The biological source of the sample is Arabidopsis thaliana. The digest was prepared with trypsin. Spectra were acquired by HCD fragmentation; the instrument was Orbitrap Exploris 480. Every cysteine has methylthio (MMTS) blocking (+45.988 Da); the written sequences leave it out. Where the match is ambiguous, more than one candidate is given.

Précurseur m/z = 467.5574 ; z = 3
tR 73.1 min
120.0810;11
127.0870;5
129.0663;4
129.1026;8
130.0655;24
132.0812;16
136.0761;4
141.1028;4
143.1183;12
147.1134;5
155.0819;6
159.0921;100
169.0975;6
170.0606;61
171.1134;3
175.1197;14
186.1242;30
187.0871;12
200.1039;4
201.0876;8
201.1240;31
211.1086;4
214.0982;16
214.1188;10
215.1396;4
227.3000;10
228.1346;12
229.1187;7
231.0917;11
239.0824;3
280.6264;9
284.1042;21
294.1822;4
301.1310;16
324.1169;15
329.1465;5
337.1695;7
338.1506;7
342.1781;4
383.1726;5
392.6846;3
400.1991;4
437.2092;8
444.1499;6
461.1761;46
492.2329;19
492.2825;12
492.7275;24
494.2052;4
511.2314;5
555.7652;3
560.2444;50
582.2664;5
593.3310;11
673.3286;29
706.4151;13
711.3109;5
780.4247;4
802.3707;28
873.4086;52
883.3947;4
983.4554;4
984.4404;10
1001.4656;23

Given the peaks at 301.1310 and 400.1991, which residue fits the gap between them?
Difference 99.0681, in line with valine (V) (residue mass 99.0684).

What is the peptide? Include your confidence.
WNVQAEIVHCR
Conf.: 99%

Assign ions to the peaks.
y1 = 175.1197; y2 = 324.1169; y3 = 461.1761; y3^2 = 231.0917; y4 = 560.2444; y4^2 = 280.6264; y5 = 673.3286; y5^2 = 337.1695; y6 = 802.3707; y7 = 873.4086; y7^2 = 437.2092; y8 = 1001.4656; b2 = 301.1310; b3 = 400.1991; y3-NH3 = 444.1499; y6-H2O^2 = 392.6846; y8-H2O = 983.4554; y8-NH3 = 984.4404; y8-H2O^2 = 492.2329; y8-NH3^2 = 492.7275; b2-NH3 = 284.1042; b3-NH3 = 383.1726; b4-NH3 = 511.2314; b5-NH3 = 582.2664; b6-NH3 = 711.3109; internal-NV-CO = 186.1242; internal-QA = 200.1039; internal-AE = 201.0876; internal-NV = 214.1188; internal-VQ = 228.1346; internal-QAE = 329.1465; internal-NVQ = 342.1781; Imm-W = 159.0921

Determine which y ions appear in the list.
y1, y2, y3, y4, y5, y6, y7 and y8.

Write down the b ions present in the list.
b2 and b3.

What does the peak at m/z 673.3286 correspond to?
The ion y5 gives the peak at m/z 673.3286; it corresponds to the last 5 residues (IVHCR), charge 1+.

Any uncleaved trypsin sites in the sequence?
None were missed.